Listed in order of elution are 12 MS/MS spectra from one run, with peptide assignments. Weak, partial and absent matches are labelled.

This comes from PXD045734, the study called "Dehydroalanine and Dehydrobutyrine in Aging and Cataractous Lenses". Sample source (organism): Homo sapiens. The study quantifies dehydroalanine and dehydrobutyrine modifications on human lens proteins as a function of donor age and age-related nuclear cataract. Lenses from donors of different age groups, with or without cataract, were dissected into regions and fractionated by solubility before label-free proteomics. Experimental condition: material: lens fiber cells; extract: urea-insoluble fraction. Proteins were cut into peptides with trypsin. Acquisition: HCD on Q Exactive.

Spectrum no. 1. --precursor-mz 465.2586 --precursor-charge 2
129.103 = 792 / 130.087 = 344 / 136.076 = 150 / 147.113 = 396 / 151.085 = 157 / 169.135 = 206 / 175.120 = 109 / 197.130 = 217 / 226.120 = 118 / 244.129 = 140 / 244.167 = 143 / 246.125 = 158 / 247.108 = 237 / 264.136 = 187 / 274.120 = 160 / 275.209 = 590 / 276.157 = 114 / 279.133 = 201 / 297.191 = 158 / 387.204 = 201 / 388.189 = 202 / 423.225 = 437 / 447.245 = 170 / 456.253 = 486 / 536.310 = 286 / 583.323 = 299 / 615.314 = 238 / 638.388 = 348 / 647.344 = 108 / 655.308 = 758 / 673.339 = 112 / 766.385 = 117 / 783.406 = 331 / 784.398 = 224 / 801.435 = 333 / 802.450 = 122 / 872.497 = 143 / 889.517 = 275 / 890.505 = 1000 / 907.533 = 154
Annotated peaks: 147.113 y1+ | 275.209 y2+ | 638.388 y5+ | 655.308 b5+ | 783.406 b6+ | 129.103 y1-H2O+ | 130.087 y1-NH3+ | 274.120 b2-H2O+ | 387.204 b3-H2O+ | 388.189 b3-NH3+ | 766.385 b6-NH3+ | 264.136 a2+ | 456.253 prec-H2O++ | 136.076 immonium Y
Shortlist: {"QYLLDKK + a sodium ion in place of a proton (+21.982 Da) (site open)": "fairly high, 90%"}
Precursor neutral mass: 928.503 Da

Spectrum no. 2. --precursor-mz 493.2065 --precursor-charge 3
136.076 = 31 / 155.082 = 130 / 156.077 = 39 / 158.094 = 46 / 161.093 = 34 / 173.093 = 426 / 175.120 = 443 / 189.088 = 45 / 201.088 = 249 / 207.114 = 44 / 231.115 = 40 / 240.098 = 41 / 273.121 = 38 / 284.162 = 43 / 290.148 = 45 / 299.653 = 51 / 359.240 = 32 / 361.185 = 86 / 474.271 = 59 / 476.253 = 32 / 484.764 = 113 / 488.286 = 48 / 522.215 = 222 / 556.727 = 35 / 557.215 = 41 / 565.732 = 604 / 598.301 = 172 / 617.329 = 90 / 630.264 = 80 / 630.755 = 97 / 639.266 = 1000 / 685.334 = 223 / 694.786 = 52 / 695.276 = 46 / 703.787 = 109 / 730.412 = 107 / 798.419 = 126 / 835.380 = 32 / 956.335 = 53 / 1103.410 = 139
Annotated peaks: 175.120 y1+ | 290.148 y2+ | 361.185 y3+ | 474.271 y4+ | 835.380 y7+ | 522.215 y9++ | 565.732 y10++ | 639.266 y11++ | 703.787 y12++ | 201.088 b2+ | 158.094 y1-NH3+ | 273.121 y2-NH3+ | 556.727 y10-H2O++ | 557.215 y10-NH3++ | 630.264 y11-H2O++ | 630.755 y11-NH3++ | 694.786 y12-H2O++ | 695.276 y12-NH3++ | 173.093 a2+
Shortlist: {"AEFSGEC[+57.0215]SNLADR and a sodium ion in place of a proton (+21.982 Da), position not fixed by the fragments": "fairly high, 90%"}
Precursor neutral mass: 1476.598 Da

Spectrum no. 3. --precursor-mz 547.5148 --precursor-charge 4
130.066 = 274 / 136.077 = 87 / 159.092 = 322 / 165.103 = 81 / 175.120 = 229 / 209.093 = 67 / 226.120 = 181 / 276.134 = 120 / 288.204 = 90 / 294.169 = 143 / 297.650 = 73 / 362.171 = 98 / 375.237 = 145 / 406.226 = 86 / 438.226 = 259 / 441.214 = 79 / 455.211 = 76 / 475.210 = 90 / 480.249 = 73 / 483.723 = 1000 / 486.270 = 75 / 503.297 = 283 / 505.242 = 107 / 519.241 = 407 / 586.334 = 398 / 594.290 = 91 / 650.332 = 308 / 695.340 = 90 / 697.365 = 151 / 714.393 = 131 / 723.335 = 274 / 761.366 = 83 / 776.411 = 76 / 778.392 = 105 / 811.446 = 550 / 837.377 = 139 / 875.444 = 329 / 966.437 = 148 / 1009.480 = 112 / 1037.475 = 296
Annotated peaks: 175.120 y1+ | 288.204 y2+ | 375.237 y3+ | 503.297 y4+ | 650.332 y5+ | 778.392 y6+ | 875.444 y7+ | 438.226 y7++ | 294.169 b2+ | 480.249 b3+ | 594.290 b4+ | 297.650 b4++ | 723.335 b5+ | 362.171 b5++ | 455.211 b6++ | 966.437 b7+ | 483.723 b7++ | 1037.475 b8+ | 519.241 b8++ | 486.270 y4-NH3+ | 586.334 y5-CH4SO+ | 714.393 y6-CH4SO+ | 761.366 y6-NH3+ | 811.446 y7-CH4SO+ | 406.226 y7-CH4SO++ | 475.210 b7-NH3++ | 695.340 a5+ | 1009.480 a8+ | 226.120 internal QP | 276.134 internal FQ | 159.092 immonium W
Shortlist: {"RHWNEWGAFQPQM[+15.9949]QSLR": "high, 99%"}
Mass error: +3.3 ppm
Explained intensity: 86%
Bonds covered: 14 of 16
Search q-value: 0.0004
Precursor neutral mass: 2186.030 Da
Residues the ladder does not order: R1-H2, F9-Q10

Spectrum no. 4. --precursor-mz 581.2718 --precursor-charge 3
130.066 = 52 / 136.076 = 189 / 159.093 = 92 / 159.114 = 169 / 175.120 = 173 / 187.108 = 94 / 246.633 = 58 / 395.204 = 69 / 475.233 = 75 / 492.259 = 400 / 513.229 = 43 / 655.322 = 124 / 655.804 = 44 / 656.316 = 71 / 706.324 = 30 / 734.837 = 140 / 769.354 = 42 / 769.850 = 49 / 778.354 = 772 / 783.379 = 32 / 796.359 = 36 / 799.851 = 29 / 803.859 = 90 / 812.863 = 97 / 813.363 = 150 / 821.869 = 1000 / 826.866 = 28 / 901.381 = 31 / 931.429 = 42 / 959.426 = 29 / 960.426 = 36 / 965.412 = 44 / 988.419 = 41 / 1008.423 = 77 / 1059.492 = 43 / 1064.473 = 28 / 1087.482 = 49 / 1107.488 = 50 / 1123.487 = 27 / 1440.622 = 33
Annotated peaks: no assignments
Shortlist: none found
Precursor neutral mass: 1740.794 Da

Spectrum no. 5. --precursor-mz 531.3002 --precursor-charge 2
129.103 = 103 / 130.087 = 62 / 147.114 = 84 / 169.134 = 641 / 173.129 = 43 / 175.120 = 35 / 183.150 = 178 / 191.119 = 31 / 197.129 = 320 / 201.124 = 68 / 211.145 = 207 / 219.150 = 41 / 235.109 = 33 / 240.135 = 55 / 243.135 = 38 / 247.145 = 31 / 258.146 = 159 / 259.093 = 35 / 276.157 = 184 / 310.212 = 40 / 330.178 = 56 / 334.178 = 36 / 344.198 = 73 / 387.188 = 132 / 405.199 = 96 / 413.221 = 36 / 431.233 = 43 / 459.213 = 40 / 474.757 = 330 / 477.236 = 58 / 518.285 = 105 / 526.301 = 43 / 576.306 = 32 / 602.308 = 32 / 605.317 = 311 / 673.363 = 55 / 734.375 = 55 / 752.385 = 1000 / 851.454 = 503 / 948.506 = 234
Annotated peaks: 147.114 y1+ | 276.157 y2+ | 405.199 y3+ | 518.285 y4+ | 605.317 y5+ | 752.385 y6+ | 851.454 y7+ | 948.506 y8+ | 474.757 y8++ | 211.145 b2+ | 310.212 b3+ | 129.103 y1-H2O+ | 130.087 y1-NH3+ | 258.146 y2-H2O+ | 387.188 y3-H2O+ | 734.375 y6-H2O+ | 526.301 b5-H2O+ | 183.150 a2+ | 169.134 internal PV-CO | 173.129 internal SL-CO | 197.129 internal PV | 201.124 internal SL | 219.150 internal VF-CO | 235.109 internal FS | 243.135 internal LQ[+0.9840] | 247.145 internal VF | 259.093 internal Q[+0.9840]E | 334.178 internal VFS | 344.198 internal PVF | 431.233 internal PVFS | 459.213 internal SLQ[+0.9840]E | 477.236 internal FSLQ[+0.9840] | 673.363 internal PVFSLQ[+0.9840]
Shortlist: {"LPVFSLQ[+0.9840]EK": "high, 99%"}
Mass error: +5.1 ppm
Explained intensity: 95%
Bonds covered: 8 of 8
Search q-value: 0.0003
Precursor neutral mass: 1060.586 Da
Residues the ladder does not order: none

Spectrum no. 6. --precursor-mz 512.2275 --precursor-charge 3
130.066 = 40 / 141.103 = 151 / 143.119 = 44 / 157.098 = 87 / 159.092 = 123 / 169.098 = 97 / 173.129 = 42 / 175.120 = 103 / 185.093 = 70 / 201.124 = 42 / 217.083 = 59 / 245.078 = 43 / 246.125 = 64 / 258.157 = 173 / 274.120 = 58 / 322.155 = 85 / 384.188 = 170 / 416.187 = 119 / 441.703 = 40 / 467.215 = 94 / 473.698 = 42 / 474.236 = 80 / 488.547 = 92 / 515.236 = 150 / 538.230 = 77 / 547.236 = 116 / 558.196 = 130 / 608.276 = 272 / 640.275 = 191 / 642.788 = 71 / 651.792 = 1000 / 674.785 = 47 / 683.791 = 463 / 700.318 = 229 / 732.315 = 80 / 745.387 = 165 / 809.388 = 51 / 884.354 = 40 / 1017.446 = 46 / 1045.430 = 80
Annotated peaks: 175.120 y1+ | 322.155 y2+ | 538.230 y4+ | 809.388 y7+ | 473.698 y8++ | 547.236 y9++ | 640.275 y10++ | 683.791 y11++ | 732.315 y12++ | 488.547 y12+++ | 169.098 b2+ | 884.354 b8+ | 258.157 y2-CH4SO+ | 474.236 y4-CH4SO+ | 745.387 y7-CH4SO+ | 441.703 y8-CH4SO++ | 515.236 y9-CH4SO++ | 608.276 y10-CH4SO++ | 651.792 y11-CH4SO++ | 674.785 y11-H2O++ | 700.318 y12-CH4SO++ | 141.103 a2+ | 558.196 internal SWFD[+21.9819] | 159.092 immonium W
Shortlist: {"APSWFDTGLSEM[+15.9949]R + a sodium ion in place of a proton (+21.982 Da) (site open)": "fairly high, 90%"}
Precursor neutral mass: 1533.661 Da

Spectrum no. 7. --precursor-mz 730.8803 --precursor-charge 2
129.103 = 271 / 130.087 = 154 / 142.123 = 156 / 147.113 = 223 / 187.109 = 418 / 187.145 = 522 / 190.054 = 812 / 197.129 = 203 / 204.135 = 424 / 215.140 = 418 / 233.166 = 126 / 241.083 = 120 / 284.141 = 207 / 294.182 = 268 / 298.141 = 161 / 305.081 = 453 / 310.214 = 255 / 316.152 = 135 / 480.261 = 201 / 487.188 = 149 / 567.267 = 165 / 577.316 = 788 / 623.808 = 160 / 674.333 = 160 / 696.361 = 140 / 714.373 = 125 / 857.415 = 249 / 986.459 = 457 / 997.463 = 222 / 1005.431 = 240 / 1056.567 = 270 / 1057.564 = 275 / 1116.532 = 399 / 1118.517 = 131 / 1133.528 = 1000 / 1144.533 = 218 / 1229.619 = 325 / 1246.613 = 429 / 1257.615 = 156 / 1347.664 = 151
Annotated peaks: 147.113 y1+ | 204.135 y2+ | 857.415 y7+ | 986.459 y8+ | 1133.528 y9+ | 567.267 y9++ | 1246.613 y10+ | 623.808 y10++ | 1347.664 y11+ | 674.333 y11++ | 215.140 b2+ | 997.463 b8+ | 1144.533 b9+ | 1257.615 b10+ | 129.103 y1-H2O+ | 130.087 y1-NH3+ | 187.109 y2-NH3+ | 197.129 b2-H2O+ | 310.214 b3-H2O+ | 187.145 a2+ | 1116.532 a9+ | 1229.619 a10+
Shortlist: {"LTIFEQENFLGK with a sodium ion in place of a proton (+21.982 Da) (unlocalised)": "fairly high, 90%"}
Precursor neutral mass: 1459.746 Da

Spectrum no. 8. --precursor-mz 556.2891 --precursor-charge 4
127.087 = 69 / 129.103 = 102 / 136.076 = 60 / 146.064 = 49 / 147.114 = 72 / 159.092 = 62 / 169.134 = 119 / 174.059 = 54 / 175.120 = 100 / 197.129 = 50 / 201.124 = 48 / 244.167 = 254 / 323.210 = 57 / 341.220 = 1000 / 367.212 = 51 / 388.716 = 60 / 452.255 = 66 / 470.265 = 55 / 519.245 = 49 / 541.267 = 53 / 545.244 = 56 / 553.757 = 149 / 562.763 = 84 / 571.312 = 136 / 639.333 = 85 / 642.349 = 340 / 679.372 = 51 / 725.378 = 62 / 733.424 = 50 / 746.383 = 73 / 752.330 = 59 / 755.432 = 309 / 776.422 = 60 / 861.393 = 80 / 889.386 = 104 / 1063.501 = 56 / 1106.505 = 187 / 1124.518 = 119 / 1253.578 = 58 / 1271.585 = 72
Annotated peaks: 147.114 y1+ | 244.167 y2+ | 341.220 y3+ | 470.265 y4+ | 571.312 y5+ | 642.349 y6+ | 755.432 y7+ | 519.245 b8++ | 1124.518 b9+ | 562.763 b9++ | 1271.585 b10+ | 129.103 y1-H2O+ | 323.210 y3-H2O+ | 452.255 y4-H2O+ | 1106.505 b9-H2O+ | 553.757 b9-H2O++ | 1253.578 b10-H2O+ | 169.134 internal PV-CO | 197.129 internal PV | 159.092 immonium W
Shortlist: {"DK[+43.0058]QWHLEGSFPVLATEPPK": "low, 40%", "[+43.0058]-DKQWHLEGSFPVLATEPPK": "low, 40%"}
Same sequence; the site is what is uncertain.
Precursor neutral mass: 2221.127 Da

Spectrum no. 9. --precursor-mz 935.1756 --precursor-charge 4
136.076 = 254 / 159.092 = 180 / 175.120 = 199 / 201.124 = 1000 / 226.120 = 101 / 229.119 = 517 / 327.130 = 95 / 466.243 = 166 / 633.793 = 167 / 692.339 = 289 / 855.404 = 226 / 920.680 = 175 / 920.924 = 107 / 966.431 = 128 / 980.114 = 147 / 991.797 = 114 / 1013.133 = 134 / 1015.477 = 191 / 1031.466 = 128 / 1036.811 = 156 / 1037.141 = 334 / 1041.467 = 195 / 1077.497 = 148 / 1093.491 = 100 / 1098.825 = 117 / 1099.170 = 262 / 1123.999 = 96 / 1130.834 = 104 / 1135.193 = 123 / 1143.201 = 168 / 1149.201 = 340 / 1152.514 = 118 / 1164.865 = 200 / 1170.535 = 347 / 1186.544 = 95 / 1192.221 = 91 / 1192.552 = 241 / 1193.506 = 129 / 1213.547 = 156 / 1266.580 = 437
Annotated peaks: 175.120 y1+ | 466.243 y3+ | 692.339 y5+ | 855.404 y6+ | 1041.467 y8+ | 1266.580 y10+ | 633.793 y10++ | 980.114 y23+++ | 1013.133 y24+++ | 1036.811 y25+++ | 1098.825 y26+++ | 1170.535 y29+++ | 1213.547 y30+++ | 229.119 b2+ | 966.431 y7-H2O+ | 201.124 a2+ | 226.120 internal PQ | 136.076 immonium Y | 159.092 immonium W | 1037.141 y25+++ iso1
Shortlist: {"VEGGTWAVYERPNFAGYM[+15.9949]YILPQGEYPEYQR plus a calcium ion in place of two protons (+37.947 Da), site not determined": "very low, 30%", "VEGGTWAVYERP[+15.9949]NFAGYMYILPQGEYPEYQR and a calcium ion in place of two protons (+37.947 Da), position not fixed by the fragments": "very low, 5%"}
Same sequence; the site is what is uncertain.
Precursor neutral mass: 3736.673 Da

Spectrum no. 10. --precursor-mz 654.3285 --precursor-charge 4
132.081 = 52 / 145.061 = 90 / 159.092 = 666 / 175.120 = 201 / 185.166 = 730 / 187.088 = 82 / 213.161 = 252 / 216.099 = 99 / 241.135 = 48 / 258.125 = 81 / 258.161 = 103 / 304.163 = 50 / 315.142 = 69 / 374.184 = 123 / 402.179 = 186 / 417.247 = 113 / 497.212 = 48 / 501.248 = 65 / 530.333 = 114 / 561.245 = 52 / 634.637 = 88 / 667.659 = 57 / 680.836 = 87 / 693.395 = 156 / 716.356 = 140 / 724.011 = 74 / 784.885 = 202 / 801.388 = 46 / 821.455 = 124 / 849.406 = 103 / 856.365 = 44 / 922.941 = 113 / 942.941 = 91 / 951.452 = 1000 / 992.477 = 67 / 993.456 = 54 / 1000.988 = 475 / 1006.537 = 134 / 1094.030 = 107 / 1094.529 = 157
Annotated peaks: no assignments
Shortlist: unknown
Precursor neutral mass: 2613.285 Da

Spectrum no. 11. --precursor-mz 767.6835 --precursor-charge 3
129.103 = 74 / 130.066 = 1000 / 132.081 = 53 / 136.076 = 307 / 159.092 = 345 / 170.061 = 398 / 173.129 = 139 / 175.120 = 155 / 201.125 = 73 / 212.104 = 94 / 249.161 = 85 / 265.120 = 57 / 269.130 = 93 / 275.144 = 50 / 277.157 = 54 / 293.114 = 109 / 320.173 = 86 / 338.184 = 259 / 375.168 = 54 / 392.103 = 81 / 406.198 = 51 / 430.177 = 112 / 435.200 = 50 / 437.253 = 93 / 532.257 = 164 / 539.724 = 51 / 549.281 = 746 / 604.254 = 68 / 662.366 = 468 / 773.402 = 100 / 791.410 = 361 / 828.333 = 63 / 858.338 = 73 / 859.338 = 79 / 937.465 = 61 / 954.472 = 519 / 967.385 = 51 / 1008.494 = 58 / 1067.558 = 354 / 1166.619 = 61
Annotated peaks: 175.120 y1+ | 549.281 y4+ | 275.144 y4++ | 662.366 y5+ | 791.410 y6+ | 954.472 y7+ | 1067.558 y8+ | 1166.619 y9+ | 201.125 b2+ | 338.184 b3+ | 437.253 b4+ | 435.200 y3-NH3+ | 532.257 y4-NH3+ | 773.402 y6-H2O+ | 320.173 b3-H2O+ | 173.129 a2+ | 212.104 internal PN | 249.161 internal LY-CO | 265.120 internal YE-CO | 277.157 internal LY | 293.114 internal YE | 375.168 internal PNY | 406.198 internal LYE | 136.076 immonium Y | 159.092 immonium W
Shortlist: {"SLHVLEGC[+57.0215]WVLYELPNYR with an iron(III) ion in place of three protons (+52.911 Da) (unlocalised)": "fairly high, 90%"}
Precursor neutral mass: 2300.029 Da

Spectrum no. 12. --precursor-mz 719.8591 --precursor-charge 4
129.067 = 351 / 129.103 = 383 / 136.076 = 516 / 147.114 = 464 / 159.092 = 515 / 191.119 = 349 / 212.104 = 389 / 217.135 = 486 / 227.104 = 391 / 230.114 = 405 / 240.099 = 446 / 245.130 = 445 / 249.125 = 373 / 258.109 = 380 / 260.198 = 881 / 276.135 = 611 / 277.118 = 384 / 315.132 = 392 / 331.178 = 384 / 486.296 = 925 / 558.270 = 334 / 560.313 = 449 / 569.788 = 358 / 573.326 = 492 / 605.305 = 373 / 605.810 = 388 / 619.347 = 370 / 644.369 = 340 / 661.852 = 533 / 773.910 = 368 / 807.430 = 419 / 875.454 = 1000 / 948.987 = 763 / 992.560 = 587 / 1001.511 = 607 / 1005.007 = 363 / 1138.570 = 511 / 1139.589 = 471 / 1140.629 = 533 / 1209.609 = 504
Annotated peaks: 147.114 y1+ | 260.198 y2+ | 486.296 y4+ | 573.326 y5+ | 644.369 y6+ | 807.430 y7+ | 1001.511 y9+ | 1138.570 y10+ | 569.788 y10++ | 1209.609 y11+ | 605.305 y11++ | 661.852 y12++ | 875.454 y16++ | 948.987 y17++ | 129.067 b2+ | 230.114 b3+ | 129.103 y1-H2O+ | 773.910 y14-NH3++ | 212.104 b3-H2O+ | 558.270 b6-H2O+ | 227.104 internal PE | 240.099 internal EQ-H2O | 249.125 internal TF | 258.109 internal EQ | 276.135 internal FQ | 277.118 internal FE | 315.132 internal GQ[+0.9840]Q | 136.076 immonium Y | 605.810 y11++ iso1
Shortlist: {"AGTFQAFEQFGQ[+0.9840]QLLAHGHYASPEIK": "low, 50%", "AGTFQAFEQFGQQ[+0.9840]LLAHGHYASPEIK": "low, 45%"}
Same sequence; the site is what is uncertain.
Precursor neutral mass: 2875.407 Da